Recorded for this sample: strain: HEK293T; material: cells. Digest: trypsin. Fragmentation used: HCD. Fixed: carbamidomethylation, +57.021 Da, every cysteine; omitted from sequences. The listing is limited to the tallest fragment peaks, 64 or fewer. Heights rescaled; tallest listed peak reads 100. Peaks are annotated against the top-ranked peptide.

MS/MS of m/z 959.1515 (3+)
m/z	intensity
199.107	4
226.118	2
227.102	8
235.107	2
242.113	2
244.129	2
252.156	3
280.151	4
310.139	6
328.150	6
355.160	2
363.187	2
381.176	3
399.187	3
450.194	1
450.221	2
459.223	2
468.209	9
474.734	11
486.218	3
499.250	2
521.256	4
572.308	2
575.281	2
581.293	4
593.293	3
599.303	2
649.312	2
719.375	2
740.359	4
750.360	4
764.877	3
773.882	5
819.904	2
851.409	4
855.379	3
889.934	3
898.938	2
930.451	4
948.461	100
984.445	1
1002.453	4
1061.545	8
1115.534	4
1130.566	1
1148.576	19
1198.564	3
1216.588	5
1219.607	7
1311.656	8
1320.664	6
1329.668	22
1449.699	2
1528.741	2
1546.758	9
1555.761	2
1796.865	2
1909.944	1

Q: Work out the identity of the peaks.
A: 363.187: y3, 450.221: y4, 521.256: y5, 649.312: y6, 750.360: y7, 851.409: y8, 948.461: y9, 474.734: y9^2, 1061.545: y10, 1148.576: y11, 1219.607: y12, 1320.664: y13, 1449.699: y14, 1546.758: y15, 773.882: y15^2, 244.129: b2, 593.293: b5, 740.359: b6, 855.379: b7, 1002.453: b8, 1115.534: b9, 1216.588: b10, 1329.668: b11, 1555.761: b13, 930.451: y9-H2O, 1130.566: y11-H2O, 1528.741: y15-H2O, 764.877: y15-H2O^2, 226.118: b2-H2O, 227.102: b2-NH3, 575.281: b5-H2O, 984.445: b8-H2O, 1198.564: b10-H2O, 1311.656: b11-H2O, 819.904: b14-H2O^2, 1796.865: b16-H2O, 898.938: b16-H2O^2, 1909.944: b17-H2O, 199.107: int. PT, 310.139: int. PET-H2O, 328.150: int. PET, 399.187: int. PETA, 486.218: int. PETAS, 499.250: int. PTTQA, 599.303: int. PETASL

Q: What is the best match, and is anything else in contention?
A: DKYSVFN[+0.9840]FLTLPETASLPTTQASSEK, 99%

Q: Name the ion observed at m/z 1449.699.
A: Identity of m/z 1449.699: y14 - the last 14 residues (ETASLPTTQASSEK), charge 1+.

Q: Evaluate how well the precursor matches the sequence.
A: The calculated m/z equals 959.1464; accordingly, the error equals +5.3 ppm.